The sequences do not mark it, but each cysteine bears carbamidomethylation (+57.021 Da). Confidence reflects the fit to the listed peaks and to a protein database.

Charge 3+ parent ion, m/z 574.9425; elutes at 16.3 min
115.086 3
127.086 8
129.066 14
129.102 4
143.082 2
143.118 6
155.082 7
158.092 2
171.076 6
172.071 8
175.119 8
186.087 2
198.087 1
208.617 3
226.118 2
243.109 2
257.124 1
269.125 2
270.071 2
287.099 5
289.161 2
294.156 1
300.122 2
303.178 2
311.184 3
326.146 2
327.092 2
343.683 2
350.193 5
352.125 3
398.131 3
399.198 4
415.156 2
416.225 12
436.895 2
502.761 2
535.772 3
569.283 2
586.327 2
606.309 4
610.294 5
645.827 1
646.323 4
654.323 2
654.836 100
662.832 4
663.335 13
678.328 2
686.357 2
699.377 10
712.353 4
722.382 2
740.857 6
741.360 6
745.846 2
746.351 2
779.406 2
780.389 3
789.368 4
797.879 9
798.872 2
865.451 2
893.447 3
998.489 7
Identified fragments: y1 (175.119); y3 (303.178); y4 (416.225); y4 2+ (208.617); y6 (586.327); y7 (699.377); y7 2+ (350.193); y10 (998.489); y12 2+ (606.309); y13 2+ (654.836); y14 2+ (712.353); y15 2+ (740.857); y16 2+ (797.879); b2 (129.066); b3 (243.109); b5 (415.156); y1-NH3 (158.092); y4-NH3 (399.198); y11-NH3 2+ (569.283); y13-H2O 2+ (645.827); y13-NH3 2+ (646.323); y16-NH3 2+ (789.368); b5-NH3 (398.131); int(PG-CO) (127.086); int(P[Oxidation]G-CO) (143.082); int(PG) (155.082); int(P[Oxidation]G) (171.076); int(NG) (172.071); int(AN) (186.087); int(NGD) (287.099); int(PGR) (311.184); int(PGRP[Oxidation]GE) (610.294); y15 2+ isotope (741.360)
What it could be:
#1 GANGDPGRP[Oxidation]GEP[Oxidation]GLP[Oxidation]GAR: moderate

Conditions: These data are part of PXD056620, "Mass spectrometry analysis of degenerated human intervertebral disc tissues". Origin (species): Homo sapiens. The sample: material: intervertebral disc; clinical group: degenerative disc disease. The digest was prepared with trypsin. The spectra come from Q Exactive HF, and fragmentation was by HCD.